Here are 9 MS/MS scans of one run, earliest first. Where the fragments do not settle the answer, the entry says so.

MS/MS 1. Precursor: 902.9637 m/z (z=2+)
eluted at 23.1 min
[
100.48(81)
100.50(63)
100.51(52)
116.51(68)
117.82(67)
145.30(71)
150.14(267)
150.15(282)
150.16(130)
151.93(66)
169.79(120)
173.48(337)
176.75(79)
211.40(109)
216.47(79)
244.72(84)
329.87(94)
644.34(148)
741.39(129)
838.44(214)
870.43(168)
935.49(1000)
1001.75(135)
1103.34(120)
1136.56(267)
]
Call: APTASQISNPPPPPSSTR
ID confidence: 90%
Elemental formula: C77H125N23O27 | Error: +0.7 ppm | Bond coverage: 5 of 17 | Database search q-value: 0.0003
Interpreted peaks:
[
100.48(81) (?)
100.50(63) (?)
100.51(52) (?)
116.51(68) (?)
117.82(67) (?)
145.30(71) (?)
150.14(267) (?)
150.15(282) (?)
150.16(130) (?)
151.93(66) (?)
169.79(120) (?)
173.48(337) (?)
176.75(79) (?)
211.40(109) (?)
216.47(79) (?)
244.72(84) (?)
329.87(94) (?)
644.34(148) (y6)
741.39(129) (y7)
838.44(214) (y8)
870.43(168) (b9)
935.49(1000) (y9)
1001.75(135) (?)
1103.34(120) (?)
1136.56(267) (y11)
]

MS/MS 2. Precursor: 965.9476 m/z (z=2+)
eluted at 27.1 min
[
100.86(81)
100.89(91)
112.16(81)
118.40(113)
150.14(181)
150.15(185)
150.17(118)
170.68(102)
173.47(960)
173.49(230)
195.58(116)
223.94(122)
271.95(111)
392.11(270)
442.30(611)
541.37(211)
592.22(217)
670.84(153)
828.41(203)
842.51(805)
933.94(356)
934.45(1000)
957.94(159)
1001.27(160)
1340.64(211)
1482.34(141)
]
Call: M[+15.9949]EDLSPSTHNM[+15.9949]DVPVVK
ID confidence: 90%
Elemental formula: C80H131N21O30S2 | Error: -0.3 ppm | Bond coverage: 4 of 16 | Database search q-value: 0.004
Interpreted peaks:
[
100.86(81) (?)
100.89(91) (?)
112.16(81) (?)
118.40(113) (?)
150.14(181) (?)
150.15(185) (?)
150.17(118) (?)
170.68(102) (?)
173.47(960) (?)
173.49(230) (?)
195.58(116) (?)
223.94(122) (?)
271.95(111) (?)
392.11(270) (b3)
442.30(611) (y4)
541.37(211) (y5)
592.22(217) (b5)
670.84(153) (?)
828.41(203) (?)
842.51(805) (?)
933.94(356) (?)
934.45(1000) (?)
957.94(159) (?)
1001.27(160) (?)
1340.64(211) (?)
1482.34(141) (?)
]

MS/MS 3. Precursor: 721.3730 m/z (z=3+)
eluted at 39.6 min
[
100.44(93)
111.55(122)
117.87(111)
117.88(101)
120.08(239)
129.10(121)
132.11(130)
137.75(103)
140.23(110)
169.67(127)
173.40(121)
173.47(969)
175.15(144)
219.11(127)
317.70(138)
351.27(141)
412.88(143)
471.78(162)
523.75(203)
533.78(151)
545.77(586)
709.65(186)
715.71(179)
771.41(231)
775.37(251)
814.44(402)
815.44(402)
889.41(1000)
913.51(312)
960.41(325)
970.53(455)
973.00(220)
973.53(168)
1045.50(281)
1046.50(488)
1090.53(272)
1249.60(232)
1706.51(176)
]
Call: FAGEKPLAVGFGVNTNEHFK
ID confidence: 90%
Elemental formula: C100H148N26O28 | Error: +0.7 ppm | Bond coverage: 7 of 19 | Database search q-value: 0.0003
Interpreted peaks:
[
100.44(93) (?)
111.55(122) (?)
117.87(111) (?)
117.88(101) (?)
120.08(239) (F immonium)
129.10(121) (y1-H2O)
132.11(130) (?)
137.75(103) (?)
140.23(110) (?)
169.67(127) (?)
173.40(121) (?)
173.47(969) (?)
175.15(144) (?)
219.11(127) (b2)
317.70(138) (?)
351.27(141) (?)
412.88(143) (?)
471.78(162) (?)
523.75(203) (?)
533.78(151) (?)
545.77(586) (?)
709.65(186) (?)
715.71(179) (?)
771.41(231) (?)
775.37(251) (y6)
814.44(402) (b8)
815.44(402) (b8 13C)
889.41(1000) (y7)
913.51(312) (b9)
960.41(325) (?)
970.53(455) (b10)
973.00(220) (?)
973.53(168) (?)
1045.50(281) (y9)
1046.50(488) (?)
1090.53(272) (?)
1249.60(232) (y11)
1706.51(176) (?)
]

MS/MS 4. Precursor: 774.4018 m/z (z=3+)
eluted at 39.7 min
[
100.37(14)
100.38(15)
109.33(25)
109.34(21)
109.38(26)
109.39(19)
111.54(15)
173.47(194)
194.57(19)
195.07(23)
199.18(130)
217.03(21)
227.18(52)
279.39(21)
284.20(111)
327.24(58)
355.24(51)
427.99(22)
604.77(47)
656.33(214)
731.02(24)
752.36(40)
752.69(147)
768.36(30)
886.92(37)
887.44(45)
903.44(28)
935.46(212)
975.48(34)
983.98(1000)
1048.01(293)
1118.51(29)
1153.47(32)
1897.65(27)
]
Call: LIGAPPGYVGHEEGGQLTEQLR
ID confidence: 60%
Interpreted peaks:
[
100.37(14) (?)
100.38(15) (?)
109.33(25) (?)
109.34(21) (?)
109.38(26) (?)
109.39(19) (?)
111.54(15) (?)
173.47(194) (?)
194.57(19) (?)
195.07(23) (?)
199.18(130) (a2)
217.03(21) (?)
227.18(52) (b2)
279.39(21) (?)
284.20(111) (b3)
327.24(58) (a4)
355.24(51) (b4)
427.99(22) (?)
604.77(47) (?)
656.33(214) (?)
731.02(24) (?)
752.36(40) (?)
752.69(147) (?)
768.36(30) (?)
886.92(37) (y16(2+))
887.44(45) (?)
903.44(28) (?)
935.46(212) (y17(2+))
975.48(34) (y18-NH3(2+))
983.98(1000) (y18(2+))
1048.01(293) (y20(2+))
1118.51(29) (?)
1153.47(32) (?)
1897.65(27) (?)
]

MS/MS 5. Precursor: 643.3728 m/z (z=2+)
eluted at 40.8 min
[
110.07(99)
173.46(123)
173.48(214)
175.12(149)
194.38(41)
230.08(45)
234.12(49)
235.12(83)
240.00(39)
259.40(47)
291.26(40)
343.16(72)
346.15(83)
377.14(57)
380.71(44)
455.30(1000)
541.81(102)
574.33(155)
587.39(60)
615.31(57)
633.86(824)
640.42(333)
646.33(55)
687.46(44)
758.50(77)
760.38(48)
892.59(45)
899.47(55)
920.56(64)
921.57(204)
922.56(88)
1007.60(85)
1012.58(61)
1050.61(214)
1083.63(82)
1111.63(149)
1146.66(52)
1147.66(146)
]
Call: NFDLRPGVLVR
ID confidence: 90%
Elemental formula: C58H96N18O15 | Error: +0.6 ppm | Bond coverage: 4 of 10 | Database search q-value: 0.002
Interpreted peaks:
[
110.07(99) (?)
173.46(123) (?)
173.48(214) (?)
175.12(149) (y1)
194.38(41) (?)
230.08(45) (?)
234.12(49) (a2)
235.12(83) (?)
240.00(39) (?)
259.40(47) (?)
291.26(40) (?)
343.16(72) (?)
346.15(83) (?)
377.14(57) (b3)
380.71(44) (?)
455.30(1000) (y8(2+))
541.81(102) (?)
574.33(155) (?)
587.39(60) (?)
615.31(57) (?)
633.86(824) (?)
640.42(333) (y6)
646.33(55) (b5)
687.46(44) (?)
758.50(77) (?)
760.38(48) (?)
892.59(45) (y8-NH3)
899.47(55) (b8)
920.56(64) (?)
921.57(204) (?)
922.56(88) (?)
1007.60(85) (y9-NH3)
1012.58(61) (?)
1050.61(214) (?)
1083.63(82) (a10)
1111.63(149) (b10)
1146.66(52) (?)
1147.66(146) (?)
]

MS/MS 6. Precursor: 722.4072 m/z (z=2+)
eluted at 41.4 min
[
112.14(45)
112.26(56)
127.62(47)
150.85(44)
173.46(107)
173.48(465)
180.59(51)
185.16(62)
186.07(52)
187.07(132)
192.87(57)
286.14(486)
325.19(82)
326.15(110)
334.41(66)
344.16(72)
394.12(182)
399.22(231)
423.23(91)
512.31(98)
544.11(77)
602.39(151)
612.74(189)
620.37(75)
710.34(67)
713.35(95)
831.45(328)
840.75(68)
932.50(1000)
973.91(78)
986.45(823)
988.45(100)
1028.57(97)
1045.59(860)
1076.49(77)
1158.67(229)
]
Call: GEVILTNDGATILK
ID confidence: 90%
Elemental formula: C63H110N16O22 | Error: +1.2 ppm | Bond coverage: 6 of 13 | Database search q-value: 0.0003
Interpreted peaks:
[
112.14(45) (?)
112.26(56) (?)
127.62(47) (?)
150.85(44) (?)
173.46(107) (?)
173.48(465) (?)
180.59(51) (?)
185.16(62) (?)
186.07(52) (?)
187.07(132) (b2)
192.87(57) (?)
286.14(486) (b3)
325.19(82) (?)
326.15(110) (?)
334.41(66) (?)
344.16(72) (?)
394.12(182) (?)
399.22(231) (b4)
423.23(91) (?)
512.31(98) (b5)
544.11(77) (?)
602.39(151) (y6)
612.74(189) (?)
620.37(75) (y12-H2O(2+))
710.34(67) (?)
713.35(95) (?)
831.45(328) (y8)
840.75(68) (?)
932.50(1000) (y9)
973.91(78) (?)
986.45(823) (?)
988.45(100) (?)
1028.57(97) (y10-NH3)
1045.59(860) (y10)
1076.49(77) (?)
1158.67(229) (y11)
]

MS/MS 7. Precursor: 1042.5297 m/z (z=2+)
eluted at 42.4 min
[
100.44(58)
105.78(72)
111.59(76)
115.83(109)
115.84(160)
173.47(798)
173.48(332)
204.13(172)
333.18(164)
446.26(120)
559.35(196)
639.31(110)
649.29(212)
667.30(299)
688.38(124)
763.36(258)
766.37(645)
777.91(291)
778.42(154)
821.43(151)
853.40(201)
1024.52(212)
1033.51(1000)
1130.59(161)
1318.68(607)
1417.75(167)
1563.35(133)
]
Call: EAELSHVSTGGGASLELLEGK
ID confidence: 99%
Elemental formula: C88H146N24O34 | Error: +0.7 ppm | Bond coverage: 11 of 20 | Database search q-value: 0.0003
Interpreted peaks:
[
100.44(58) (?)
105.78(72) (?)
111.59(76) (?)
115.83(109) (?)
115.84(160) (?)
173.47(798) (?)
173.48(332) (?)
204.13(172) (y2)
333.18(164) (y3)
446.26(120) (y4)
559.35(196) (y5)
639.31(110) (?)
649.29(212) (b6-H2O)
667.30(299) (b6)
688.38(124) (y6)
763.36(258) (b16(2+))
766.37(645) (b7)
777.91(291) (y16(2+))
778.42(154) (?)
821.43(151) (y17(2+))
853.40(201) (b8)
1024.52(212) (?)
1033.51(1000) (p-H2O(2+))
1130.59(161) (y12)
1318.68(607) (y14)
1417.75(167) (y15)
1563.35(133) (?)
]

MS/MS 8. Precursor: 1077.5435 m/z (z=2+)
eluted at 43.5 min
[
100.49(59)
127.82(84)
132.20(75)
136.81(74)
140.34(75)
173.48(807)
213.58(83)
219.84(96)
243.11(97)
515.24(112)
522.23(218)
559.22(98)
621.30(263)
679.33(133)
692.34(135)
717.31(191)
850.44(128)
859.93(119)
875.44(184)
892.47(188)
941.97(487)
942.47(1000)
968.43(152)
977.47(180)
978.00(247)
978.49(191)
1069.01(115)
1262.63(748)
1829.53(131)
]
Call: SIAPFYNVPVVLHSDHC[+57.0215]AK
ID confidence: 90%
Elemental formula: C98H148N26O27S | Error: -0.2 ppm | Bond coverage: 6 of 18 | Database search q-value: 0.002
Interpreted peaks:
[
100.49(59) (?)
127.82(84) (?)
132.20(75) (?)
136.81(74) (?)
140.34(75) (?)
173.48(807) (?)
213.58(83) (?)
219.84(96) (?)
243.11(97) (?)
515.24(112) (y4)
522.23(218) (internal-PFYN)
559.22(98) (?)
621.30(263) (internal-PFYNV)
679.33(133) (b6)
692.34(135) (?)
717.31(191) (y6)
850.44(128) (?)
859.93(119) (?)
875.44(184) (b8-NH3)
892.47(188) (b8)
941.97(487) (y16(2+))
942.47(1000) (y16(2+) 13C)
968.43(152) (?)
977.47(180) (y17(2+))
978.00(247) (?)
978.49(191) (?)
1069.01(115) (p-NH3(2+))
1262.63(748) (y11)
1829.53(131) (?)
]

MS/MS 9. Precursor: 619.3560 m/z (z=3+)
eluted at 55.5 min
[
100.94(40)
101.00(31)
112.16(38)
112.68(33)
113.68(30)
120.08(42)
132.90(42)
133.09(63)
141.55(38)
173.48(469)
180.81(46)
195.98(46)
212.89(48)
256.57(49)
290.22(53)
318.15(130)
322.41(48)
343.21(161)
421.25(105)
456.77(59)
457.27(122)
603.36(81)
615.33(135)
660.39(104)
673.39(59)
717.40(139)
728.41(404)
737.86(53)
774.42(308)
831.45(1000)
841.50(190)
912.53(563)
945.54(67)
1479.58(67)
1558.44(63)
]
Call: FRPDVIIAIGGGGFIPAR
ID confidence: 99%
Elemental formula: C87H138N24O21 | Error: -0.4 ppm | Bond coverage: 10 of 17 | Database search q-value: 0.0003
Interpreted peaks:
[
100.94(40) (?)
101.00(31) (?)
112.16(38) (?)
112.68(33) (?)
113.68(30) (?)
120.08(42) (F immonium)
132.90(42) (?)
133.09(63) (?)
141.55(38) (?)
173.48(469) (?)
180.81(46) (?)
195.98(46) (?)
212.89(48) (?)
256.57(49) (?)
290.22(53) (?)
318.15(130) (?)
322.41(48) (?)
343.21(161) (y3)
421.25(105) (b7(2+))
456.77(59) (b8(2+))
457.27(122) (?)
603.36(81) (y5)
615.33(135) (b5)
660.39(104) (y6)
673.39(59) (?)
717.40(139) (y7)
728.41(404) (b6)
737.86(53) (?)
774.42(308) (y8)
831.45(1000) (y9)
841.50(190) (b7)
912.53(563) (b8)
945.54(67) (?)
1479.58(67) (?)
1558.44(63) (?)
]

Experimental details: Sample organism: Schizosaccharomyces japonicus. The sample: material: vegetative cells; genotype: Pab2-TurboID fusion; treatment: bait: Pab2-TurboID proximity labeling; extract: streptavidin enrichment of biotinylated proteins. The proteins had been digested by trypsin. MS2 spectra: HCD, acquired on Orbitrap Fusion.